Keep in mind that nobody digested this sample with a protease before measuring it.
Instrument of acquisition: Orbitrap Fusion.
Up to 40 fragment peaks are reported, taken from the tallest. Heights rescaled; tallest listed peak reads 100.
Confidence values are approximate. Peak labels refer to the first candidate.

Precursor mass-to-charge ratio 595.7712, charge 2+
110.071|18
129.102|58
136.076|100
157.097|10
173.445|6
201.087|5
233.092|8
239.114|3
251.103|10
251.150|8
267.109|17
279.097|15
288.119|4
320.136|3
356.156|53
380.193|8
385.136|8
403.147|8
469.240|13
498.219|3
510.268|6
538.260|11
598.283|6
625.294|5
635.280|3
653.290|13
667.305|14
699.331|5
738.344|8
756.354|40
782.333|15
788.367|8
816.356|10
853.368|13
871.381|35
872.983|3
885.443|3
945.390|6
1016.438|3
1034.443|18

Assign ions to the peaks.
y3 +HEA (356.156); y4 +I (469.240); y5 +E (598.283); y6 +T (699.331); y7 +G (756.354); y8 +D (871.381); y9 +Y (1034.443); b2 +GV (157.097); y2-H2O (201.087); y7-H2O (738.344); y8-H2O (853.368); y9-H2O (1016.438); a2 (129.102); int(HE-CO) (239.114); int(YD-CO) (251.103); int(IH) (251.150); int(HE) (267.109); int(YD) (279.097); int(GTE) (288.119); int(EIH) (380.193); int(DGTE) (403.147); immonium H (110.071); immonium Y (136.076)

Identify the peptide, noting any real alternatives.
GVYDGTEIHEA
Match probability: 0.99
Also possible: none found

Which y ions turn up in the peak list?
y3, y4, y5, y6, y7, y8 and y9.

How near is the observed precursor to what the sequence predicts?
The mass error is +2.3 ppm, as the calculated m/z is 595.7698.